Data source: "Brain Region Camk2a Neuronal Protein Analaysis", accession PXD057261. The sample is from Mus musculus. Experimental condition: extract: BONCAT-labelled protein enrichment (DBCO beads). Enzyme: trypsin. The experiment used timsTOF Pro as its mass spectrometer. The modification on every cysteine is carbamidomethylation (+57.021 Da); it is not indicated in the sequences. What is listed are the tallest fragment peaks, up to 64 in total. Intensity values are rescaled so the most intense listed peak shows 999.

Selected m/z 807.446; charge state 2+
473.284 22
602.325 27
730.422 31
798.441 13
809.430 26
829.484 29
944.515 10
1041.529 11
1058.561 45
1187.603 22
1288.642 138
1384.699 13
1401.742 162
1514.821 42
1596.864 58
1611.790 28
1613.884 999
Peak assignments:
473.284  y4
602.325  y5
730.422  y6
829.484  y7
944.515  y8
1058.561  y9
1187.603  y10
1288.642  y11
1401.742  y12
1514.821  y13
1041.529  y9-17
1384.699  y12-17
798.441  parent-18^2+
1613.884  parent
Proposed sequence: VLITENDVKEGLQR [very high]
Molecular formula: C69H120N20O24
Explained intensity: 93%
Cleavages seen: 10 of 13
Taxon: Mus musculus
Residues the ladder does not order: G11-R14